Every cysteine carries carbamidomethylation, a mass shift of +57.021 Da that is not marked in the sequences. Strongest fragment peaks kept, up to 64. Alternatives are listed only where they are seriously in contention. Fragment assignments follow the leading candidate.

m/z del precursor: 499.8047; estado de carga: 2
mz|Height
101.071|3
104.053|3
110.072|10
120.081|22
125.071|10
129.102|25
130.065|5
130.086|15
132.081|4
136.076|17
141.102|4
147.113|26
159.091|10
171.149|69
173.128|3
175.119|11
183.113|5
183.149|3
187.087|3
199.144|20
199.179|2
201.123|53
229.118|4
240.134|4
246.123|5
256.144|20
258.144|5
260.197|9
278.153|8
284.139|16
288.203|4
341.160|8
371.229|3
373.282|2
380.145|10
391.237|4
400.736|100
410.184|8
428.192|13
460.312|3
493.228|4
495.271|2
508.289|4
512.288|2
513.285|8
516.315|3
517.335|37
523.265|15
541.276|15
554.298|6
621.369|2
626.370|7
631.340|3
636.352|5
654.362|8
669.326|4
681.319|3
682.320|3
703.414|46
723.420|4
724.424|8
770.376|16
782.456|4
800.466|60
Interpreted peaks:
129.102	y1-18
130.086	y1-17
147.113	y1
159.091	imm. W
171.149	a2
173.128	internal SI-28
183.113	internal SI-18
199.144	b2
201.123	internal SI
240.134	internal GSI-18
256.144	internal PW-28
258.144	internal GSI
260.197	y2
284.139	internal PW
341.160	internal PWG
371.229	internal GSIL
373.282	y3
400.736	y7^2+
428.192	internal PWGS
460.312	y4
517.335	y5
541.276	internal PWGSI
654.362	internal PWGSIL
703.414	y6
782.456	y7-18
800.466	y7
Putative IDs: {"VVPWGSILK": "99%"}
Mods: none; Matched intensity: 71%; Bonds covered: 7 of 8; Observed mass: 997.595 Da; Order not shown by the fragments: none

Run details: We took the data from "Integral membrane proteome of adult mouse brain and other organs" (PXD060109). Organism of origin: Mus musculus. Sample details: genotype: wild type; material: intestine; extract: integral membrane fraction (carbonate-extracted); time: adult. Proteins were proteolysed with trypsin.